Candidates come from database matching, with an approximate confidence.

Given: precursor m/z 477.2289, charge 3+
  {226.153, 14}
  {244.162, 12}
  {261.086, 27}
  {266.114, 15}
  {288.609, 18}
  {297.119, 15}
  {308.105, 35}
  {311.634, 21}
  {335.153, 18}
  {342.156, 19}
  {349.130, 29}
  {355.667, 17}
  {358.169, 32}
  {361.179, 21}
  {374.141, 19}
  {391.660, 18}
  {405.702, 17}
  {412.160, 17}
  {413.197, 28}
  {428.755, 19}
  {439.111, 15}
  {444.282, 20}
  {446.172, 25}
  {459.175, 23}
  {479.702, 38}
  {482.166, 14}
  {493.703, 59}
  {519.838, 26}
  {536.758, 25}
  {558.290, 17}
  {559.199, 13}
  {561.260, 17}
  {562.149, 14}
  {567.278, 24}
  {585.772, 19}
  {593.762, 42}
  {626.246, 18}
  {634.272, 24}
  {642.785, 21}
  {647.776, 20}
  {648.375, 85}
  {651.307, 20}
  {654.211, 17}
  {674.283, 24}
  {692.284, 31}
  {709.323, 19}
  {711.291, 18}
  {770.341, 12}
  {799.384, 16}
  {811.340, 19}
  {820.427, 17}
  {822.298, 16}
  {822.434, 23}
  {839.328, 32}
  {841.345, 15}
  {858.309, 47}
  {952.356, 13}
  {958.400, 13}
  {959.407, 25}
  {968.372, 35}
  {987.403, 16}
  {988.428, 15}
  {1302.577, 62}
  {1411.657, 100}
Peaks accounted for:
  244.162 y2
  444.282 y4
  648.375 y6
  820.427 y8
  536.758 y10²⁺
  358.169 b3
  391.660 b7²⁺
  839.328 b8
  493.703 b9²⁺
  593.762 b11²⁺
  642.785 y12-NH3²⁺
  297.119 b5-NH3²⁺
  822.298 b8-NH3
  968.372 b9-H2O
  811.340 a8
  482.166 int(NDHD)
Peptide matches:
* KNDHDGDGFISPK - confident
Modified residues: none
Elemental formula: C61H92N18O22
Monoisotopic mass: 1428.6634 Da
Matched intensity: 29%
Backbone bonds with an ion: 6 of 12
Protein's organism: Homo sapiens
Measured neutral mass: 1428.665 Da
Residues whose order the peaks leave open: K1-D3, H4-D5, G6-D7, I10-S11, P12-K13

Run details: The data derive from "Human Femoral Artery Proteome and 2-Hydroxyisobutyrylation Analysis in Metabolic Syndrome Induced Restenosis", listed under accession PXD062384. Sampled organism(s): Homo sapiens. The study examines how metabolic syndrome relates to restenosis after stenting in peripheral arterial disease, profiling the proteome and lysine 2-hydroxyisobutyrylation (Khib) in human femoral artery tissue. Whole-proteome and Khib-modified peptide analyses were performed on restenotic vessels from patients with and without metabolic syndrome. Peptides were generated by digestion with trypsin. Data acquired on timsTOF Pro. Fragments with a clear isotope pattern were recalculated as singly charged ions.